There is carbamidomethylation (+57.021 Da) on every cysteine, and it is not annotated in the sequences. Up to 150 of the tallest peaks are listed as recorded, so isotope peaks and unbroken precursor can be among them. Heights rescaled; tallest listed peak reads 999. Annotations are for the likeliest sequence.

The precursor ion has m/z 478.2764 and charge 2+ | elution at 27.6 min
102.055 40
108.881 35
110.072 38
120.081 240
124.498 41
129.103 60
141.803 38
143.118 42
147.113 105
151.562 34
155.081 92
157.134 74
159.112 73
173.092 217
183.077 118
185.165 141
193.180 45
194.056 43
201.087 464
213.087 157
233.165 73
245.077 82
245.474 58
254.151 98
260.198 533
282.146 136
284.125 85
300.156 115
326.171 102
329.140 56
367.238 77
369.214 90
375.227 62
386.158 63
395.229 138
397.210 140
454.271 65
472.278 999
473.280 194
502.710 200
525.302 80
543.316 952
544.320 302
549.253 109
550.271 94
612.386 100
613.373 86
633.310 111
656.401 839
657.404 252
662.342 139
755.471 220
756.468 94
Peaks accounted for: 147.113: y1, 260.198: y2, 375.227: y3, 472.278: y4, 543.316: y5, 656.401: y6, 755.471: y7, 201.087: b2, 300.156: b3, 129.103: y1-18, 454.271: y4-18, 525.302: y5-18, 183.077: b2-18, 282.146: b3-18, 395.229: b4-18, 102.055: a1, 173.092: a2, 213.087: internal PD, 284.125: internal APD, 326.171: internal PDI, 397.210: internal LAPD, 473.280: y4 isotope, 544.320: y5 isotope, 657.404: y6 isotope, 756.468: y7 isotope
Possible sequences: {"EAVLAPDIK": "99%"}
Chemical formula: C43H74N10O14
Calculated monoisotopic mass: 954.5386 Da
Precursor mass error: -0.4 ppm
Matched intensity: 73%
Cleavages seen: 7 of 8
Stretches of unproven order: E1-A2

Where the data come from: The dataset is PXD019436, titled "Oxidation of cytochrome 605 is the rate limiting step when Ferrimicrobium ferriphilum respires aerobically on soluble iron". Sample source (organism): Ferrimicrobium acidiphilum DSM 19497. The sample: strain: DSM 19497; material: cells. Proteolysis was carried out with trypsin. Measured on Orbitrap Fusion (HCD).